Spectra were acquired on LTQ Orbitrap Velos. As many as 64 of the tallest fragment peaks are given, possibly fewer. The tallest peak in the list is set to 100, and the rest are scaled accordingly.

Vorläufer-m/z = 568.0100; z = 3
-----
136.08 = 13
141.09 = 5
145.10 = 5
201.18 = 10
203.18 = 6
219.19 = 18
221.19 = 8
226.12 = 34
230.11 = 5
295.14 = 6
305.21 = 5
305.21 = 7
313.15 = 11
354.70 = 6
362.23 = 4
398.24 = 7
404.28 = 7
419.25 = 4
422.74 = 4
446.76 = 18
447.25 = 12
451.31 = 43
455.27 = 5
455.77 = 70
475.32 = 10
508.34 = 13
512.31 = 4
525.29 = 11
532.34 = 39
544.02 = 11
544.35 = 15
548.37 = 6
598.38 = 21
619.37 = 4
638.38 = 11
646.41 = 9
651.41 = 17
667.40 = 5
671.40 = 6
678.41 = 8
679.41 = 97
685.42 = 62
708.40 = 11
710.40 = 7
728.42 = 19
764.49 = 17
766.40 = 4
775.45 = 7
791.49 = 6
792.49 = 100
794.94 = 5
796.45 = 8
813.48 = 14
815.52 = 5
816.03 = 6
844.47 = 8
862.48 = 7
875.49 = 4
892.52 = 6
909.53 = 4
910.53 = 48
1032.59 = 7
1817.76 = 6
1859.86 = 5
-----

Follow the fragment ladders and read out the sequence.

The precursor m/z of 568.0100 at charge 3+ translates to a neutral mass of 1701.008 Da.

The y-ion series, read from the C-terminus, with a start of 19.018 (water plus a proton):
y1 451.31: +432.29 = K(+304.21)
y2 598.38: +147.07 = F
y3 685.42: +87.04 = S
y4 813.48: +128.06 = Q
y5 910.53: +97.05 = P
From the end of the y ladder to the whole peptide (MH+): 791.49 = an open gap

The b ions, taken from the N-terminus, build up from a proton (1.007):
b1 362.23: +361.22 = G with the terminal +304.21
b2 475.32: +113.09 = L/I
b3 532.34: +57.02 = G
b4 679.41: +147.07 = F
b5 792.49: +113.08 = L/I

The peptide comes out as [iTRAQ8plex]-GIGFLPQSFK[iTRAQ8plex], calculated mass 1701.008 Da. The steps do not tell L from I, so the letters chosen there are not shown by the ladders.

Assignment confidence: 99%
What each peak is: [(451.31, "y1"), (598.38, "y2"), (685.42, "y3"), (813.48, "y4"), (910.53, "y5"), (455.77, "y5^2+"), (512.31, "y6^2+"), (362.23, "b1"), (475.32, "b2"), (532.34, "b3"), (679.41, "b4"), (792.49, "b5"), (667.40, "y3-H2O"), (796.45, "y4-NH3"), (398.24, "y4-H2O^2+"), (892.52, "y5-H2O"), (446.76, "y5-H2O^2+"), (447.25, "y5-NH3^2+"), (651.41, "a4"), (764.49, "a5"), (226.12, "internal PQ"), (295.14, "internal PQS-H2O"), (313.15, "internal PQS"), (305.21, "cleaved tag")]